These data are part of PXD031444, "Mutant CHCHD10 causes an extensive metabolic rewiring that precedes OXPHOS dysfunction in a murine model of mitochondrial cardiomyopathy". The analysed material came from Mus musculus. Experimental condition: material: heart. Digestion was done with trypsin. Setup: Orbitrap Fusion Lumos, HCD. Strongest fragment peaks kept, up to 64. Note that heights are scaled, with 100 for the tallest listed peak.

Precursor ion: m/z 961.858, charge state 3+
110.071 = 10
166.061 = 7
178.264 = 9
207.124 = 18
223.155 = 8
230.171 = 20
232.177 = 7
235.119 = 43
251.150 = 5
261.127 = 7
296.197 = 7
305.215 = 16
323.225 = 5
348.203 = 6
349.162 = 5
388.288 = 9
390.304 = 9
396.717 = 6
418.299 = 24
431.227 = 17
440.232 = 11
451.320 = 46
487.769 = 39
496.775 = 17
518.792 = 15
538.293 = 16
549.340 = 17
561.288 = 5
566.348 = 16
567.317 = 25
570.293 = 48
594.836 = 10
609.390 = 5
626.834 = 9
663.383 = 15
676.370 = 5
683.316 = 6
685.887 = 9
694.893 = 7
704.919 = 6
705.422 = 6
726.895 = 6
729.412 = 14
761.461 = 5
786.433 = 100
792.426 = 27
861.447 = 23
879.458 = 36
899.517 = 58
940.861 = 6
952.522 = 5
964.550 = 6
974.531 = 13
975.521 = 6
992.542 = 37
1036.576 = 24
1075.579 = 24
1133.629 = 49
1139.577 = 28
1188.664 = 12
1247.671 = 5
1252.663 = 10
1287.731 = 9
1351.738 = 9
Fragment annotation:
110.07,immonium H
207.12,internal PH-CO
223.16,internal HI-CO
235.12,internal PH
251.15,internal HI
261.13,internal LM[+15.9949]
305.22,cleaved tag
348.20,internal PHI
349.16,internal NPH
390.30,a1
418.30,b1
451.32,y1
518.79,y6^2
549.34,b2
566.35,y2
567.32,y7^2
663.38,b3
683.32,internal PHIGYD
729.41,y3
786.43,y4
792.43,b4
861.45,b5-H2O
879.46,b5
899.52,y5
964.55,a6
974.53,b6-H2O
975.52,b6-NH3
992.54,b6
1036.58,y6
1075.58,b7-CH4SO
1133.63,y7
1139.58,b7
1188.66,b8-CH4SO
1247.67,y8
1252.66,b8
1287.73,b9-CH4SO
1351.74,b9
Putative IDs:
  [+304.2071]-LMNESLM[+15.9949]LVTALNPHIGYDK[+304.2071] (confidence 99%)
Mods: a TMTpro tag on the N-terminus, oxidation on M7 and a TMTpro tag on K20
Theoretical neutral mass: 2882.5531 Da
Matched intensity: 72%